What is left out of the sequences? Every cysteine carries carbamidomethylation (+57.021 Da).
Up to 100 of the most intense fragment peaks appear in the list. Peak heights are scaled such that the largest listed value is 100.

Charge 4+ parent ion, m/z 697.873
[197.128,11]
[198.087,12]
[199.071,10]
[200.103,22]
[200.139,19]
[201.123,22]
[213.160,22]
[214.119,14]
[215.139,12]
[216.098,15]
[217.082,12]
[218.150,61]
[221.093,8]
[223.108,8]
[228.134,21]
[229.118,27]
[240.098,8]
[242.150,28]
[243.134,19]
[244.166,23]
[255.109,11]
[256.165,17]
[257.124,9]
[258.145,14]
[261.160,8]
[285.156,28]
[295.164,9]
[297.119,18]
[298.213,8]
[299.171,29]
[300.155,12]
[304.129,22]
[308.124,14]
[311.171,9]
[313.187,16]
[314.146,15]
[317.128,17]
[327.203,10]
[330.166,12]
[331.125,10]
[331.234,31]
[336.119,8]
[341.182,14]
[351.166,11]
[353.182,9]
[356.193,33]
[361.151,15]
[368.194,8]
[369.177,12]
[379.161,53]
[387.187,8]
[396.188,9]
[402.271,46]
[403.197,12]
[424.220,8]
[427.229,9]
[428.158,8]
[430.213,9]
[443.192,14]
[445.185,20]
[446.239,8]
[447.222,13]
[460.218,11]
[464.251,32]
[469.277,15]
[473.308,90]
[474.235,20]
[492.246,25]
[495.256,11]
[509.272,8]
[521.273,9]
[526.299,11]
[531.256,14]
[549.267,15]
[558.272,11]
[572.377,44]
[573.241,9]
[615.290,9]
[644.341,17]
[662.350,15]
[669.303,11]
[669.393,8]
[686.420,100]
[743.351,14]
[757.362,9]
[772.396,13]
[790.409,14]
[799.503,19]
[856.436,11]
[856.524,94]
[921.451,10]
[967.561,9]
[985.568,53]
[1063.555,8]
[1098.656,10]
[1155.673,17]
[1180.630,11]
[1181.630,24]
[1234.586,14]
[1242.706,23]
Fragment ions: 218.150 [y2 +AK], 331.234 [y3 +I], 402.271 [y4 +A], 473.308 [y5 +A], 572.377 [y6 +V], 686.420 [y7 +N], 799.503 [y8 +L], 856.524 [y9 +G], 985.568 [y10 +E], 1098.656 [y11 +L], 1155.673 [y12 +G], 1242.706 [y13 +S], 379.161 [b4], 492.246 [b5 +I], 549.267 [b6 +G], 662.350 [b7 +L], 790.409 [b8 +Q], 921.451 [b9 +M], 1234.586 [b12 +GQQ], 200.139 [y2-H2O], 201.123 [y2-NH3], 669.393 [y7-NH3], 967.561 [y10-H2O], 304.129 [b3-H2O], 361.151 [b4-H2O], 474.235 [b5-H2O], 531.256 [b6-H2O], 644.341 [b7-H2O], 772.396 [b8-H2O], 351.166 [a4], 464.251 [a5], 521.273 [a6], 198.087 [QS-H2O internal], 200.103 [AQ internal], 214.119 [NV internal], 215.139 [LE-CO internal], 216.098 [QS internal], 221.093 [YG internal], 228.134 [LN internal], 242.150 [LQ internal], 243.134 [LE internal], 256.165 [AAI internal], 257.124 [QQ internal], 258.145 [SGL internal], 285.156 [GLN internal], 299.171 [GLQ internal], 300.155 [GLE internal], 308.124 [SYG internal], 313.187 [QLA internal], 314.146 [GQQ internal], 317.128 [QMG internal], 327.203 [LNV internal], 356.193 [NVAA internal], 387.187 [SGLE internal], 427.229 [GQQL internal], 430.213 [GLQM internal], 445.185 [QMGQ internal]
Candidate: ASYGIGLQMGQQLAQSGLEGLNVAAIAK
Probability correct: 99%
Elemental formula: C121H202N34O39S
Calculated mass: 2787.4589 Da
Intensity explained: 73%
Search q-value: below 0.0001
Neutral mass: 2787.463 Da

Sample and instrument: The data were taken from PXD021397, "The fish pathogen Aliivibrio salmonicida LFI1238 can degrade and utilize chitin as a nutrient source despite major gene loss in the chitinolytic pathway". Organism of origin: Aliivibrio salmonicida LFI1238. Conditions of this sample: strain: LFI1238; medium: minimal medium with 1% beta-chitin as sole carbon source; time: mid-exponential phase. The peptides come from proteins digested with trypsin. Measured on Q Exactive (HCD).